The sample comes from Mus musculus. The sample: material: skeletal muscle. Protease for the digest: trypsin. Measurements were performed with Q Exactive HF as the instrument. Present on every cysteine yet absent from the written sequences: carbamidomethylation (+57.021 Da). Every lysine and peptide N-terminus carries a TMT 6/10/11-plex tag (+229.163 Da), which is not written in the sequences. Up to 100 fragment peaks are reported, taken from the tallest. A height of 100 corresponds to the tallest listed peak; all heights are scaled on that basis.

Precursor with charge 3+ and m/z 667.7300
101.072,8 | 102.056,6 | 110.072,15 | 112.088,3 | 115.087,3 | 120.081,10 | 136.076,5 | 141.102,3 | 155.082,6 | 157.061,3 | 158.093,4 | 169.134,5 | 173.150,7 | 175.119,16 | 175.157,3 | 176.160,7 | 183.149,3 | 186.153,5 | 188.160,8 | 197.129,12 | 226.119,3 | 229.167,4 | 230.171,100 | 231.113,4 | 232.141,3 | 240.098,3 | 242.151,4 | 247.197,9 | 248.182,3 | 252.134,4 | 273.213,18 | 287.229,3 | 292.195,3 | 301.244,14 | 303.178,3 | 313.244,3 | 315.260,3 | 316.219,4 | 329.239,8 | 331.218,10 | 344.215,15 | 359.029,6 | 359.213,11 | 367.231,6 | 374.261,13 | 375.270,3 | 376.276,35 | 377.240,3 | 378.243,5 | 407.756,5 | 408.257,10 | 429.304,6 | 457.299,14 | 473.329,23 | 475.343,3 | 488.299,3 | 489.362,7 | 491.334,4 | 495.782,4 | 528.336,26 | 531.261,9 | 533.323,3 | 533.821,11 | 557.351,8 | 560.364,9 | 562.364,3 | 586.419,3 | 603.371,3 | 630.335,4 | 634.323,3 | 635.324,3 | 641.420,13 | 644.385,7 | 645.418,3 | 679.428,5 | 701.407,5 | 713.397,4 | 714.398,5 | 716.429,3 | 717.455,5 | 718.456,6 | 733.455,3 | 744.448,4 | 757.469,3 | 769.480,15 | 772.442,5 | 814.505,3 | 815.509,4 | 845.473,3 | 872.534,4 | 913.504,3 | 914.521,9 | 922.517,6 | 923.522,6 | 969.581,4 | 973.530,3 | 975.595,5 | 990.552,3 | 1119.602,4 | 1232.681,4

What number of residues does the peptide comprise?
It has 13 residues.

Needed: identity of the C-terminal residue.
Arginine [R].

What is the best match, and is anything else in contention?
NLALQLEQESNKR
Assignment confidence: probable

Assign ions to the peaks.
101.072,imm Q
102.056,imm E
112.088,imm R-NH3
158.093,y1-NH3
175.119,y1
230.171,whole tag
316.219,a1
344.215,b1
367.231,y4^2
429.304,a2
457.299,b2
495.782,y6^2
528.336,b3
641.420,b4
716.429,y4-NH3
733.455,y4
769.480,b5
845.473,y5-NH3
973.530,y6-NH3
990.552,y6
1119.602,y7
1232.681,y8